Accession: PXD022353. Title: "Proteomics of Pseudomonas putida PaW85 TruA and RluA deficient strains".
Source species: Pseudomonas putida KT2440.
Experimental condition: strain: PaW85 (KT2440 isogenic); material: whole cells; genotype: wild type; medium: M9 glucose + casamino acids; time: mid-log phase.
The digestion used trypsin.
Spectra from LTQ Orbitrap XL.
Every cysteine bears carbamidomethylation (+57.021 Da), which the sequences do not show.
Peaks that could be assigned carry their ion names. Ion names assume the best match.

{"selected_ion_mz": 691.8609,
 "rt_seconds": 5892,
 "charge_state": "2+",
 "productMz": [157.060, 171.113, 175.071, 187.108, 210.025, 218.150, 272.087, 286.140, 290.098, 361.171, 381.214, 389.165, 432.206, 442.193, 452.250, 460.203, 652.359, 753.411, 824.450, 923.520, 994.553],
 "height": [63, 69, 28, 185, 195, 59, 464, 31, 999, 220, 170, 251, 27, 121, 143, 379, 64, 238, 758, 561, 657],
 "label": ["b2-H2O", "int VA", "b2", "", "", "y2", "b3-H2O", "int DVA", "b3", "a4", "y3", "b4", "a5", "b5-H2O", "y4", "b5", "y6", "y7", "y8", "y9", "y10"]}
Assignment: SSDVAVATTVAYAK - 99%
Formula: C60H99N15O22 | Calculated mass: 1381.7089 Da | Intensity explained: 93% | Organism: Pseudomonas putida | Neutral mass: 1381.707 Da